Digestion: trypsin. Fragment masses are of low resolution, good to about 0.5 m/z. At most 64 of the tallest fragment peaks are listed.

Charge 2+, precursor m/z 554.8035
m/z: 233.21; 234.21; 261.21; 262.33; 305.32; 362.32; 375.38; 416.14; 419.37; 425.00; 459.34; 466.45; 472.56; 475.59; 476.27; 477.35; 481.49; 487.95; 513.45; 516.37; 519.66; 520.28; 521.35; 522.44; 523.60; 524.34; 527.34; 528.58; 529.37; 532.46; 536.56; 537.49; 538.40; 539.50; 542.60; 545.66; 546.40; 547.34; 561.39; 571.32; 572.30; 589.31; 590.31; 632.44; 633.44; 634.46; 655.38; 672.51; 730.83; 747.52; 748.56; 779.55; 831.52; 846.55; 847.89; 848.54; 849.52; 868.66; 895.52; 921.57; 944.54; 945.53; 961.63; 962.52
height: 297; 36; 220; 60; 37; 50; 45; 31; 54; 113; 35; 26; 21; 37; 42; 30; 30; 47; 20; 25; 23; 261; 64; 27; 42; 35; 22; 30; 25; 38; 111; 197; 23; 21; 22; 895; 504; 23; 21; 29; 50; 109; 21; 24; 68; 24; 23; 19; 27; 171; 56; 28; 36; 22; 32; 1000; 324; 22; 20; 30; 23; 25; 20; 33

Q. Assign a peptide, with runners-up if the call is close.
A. {"FITNLTNGTK": "99%"}

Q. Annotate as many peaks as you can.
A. 233.21 a2+ | 261.21 b2+ | 305.32 y3+ | 362.32 b3+ | 419.37 y4+ | 425.00 y8++ | 459.34 b4-NH3+ | 476.27 b4+ | 520.28 y5+ | 521.35 y5+ isotope | 545.66 precursor-H2O++ | 561.39 a5+ | 571.32 b5-H2O+ | 572.30 b5-NH3+ | 589.31 b5+ | 590.31 b5+ isotope | 633.44 y6+ | 634.46 y6+ isotope | 672.51 b6-H2O+ | 747.52 y7+ | 748.56 y7+ isotope | 831.52 y8-NH3+ | 848.54 y8+ | 849.52 y8+ isotope | 945.53 b9-NH3+ | 961.63 y9+ | 962.52 b9+

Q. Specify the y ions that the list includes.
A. y3, y4, y5, y6, y7, y8 and y9.

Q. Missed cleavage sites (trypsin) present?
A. Zero.

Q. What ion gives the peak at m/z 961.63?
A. m/z 961.63 is labelled y9+, which refers to the last 9 residues (ITNLTNGTK), charge 1+.

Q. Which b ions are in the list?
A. b2, b3, b4, b5 and b9.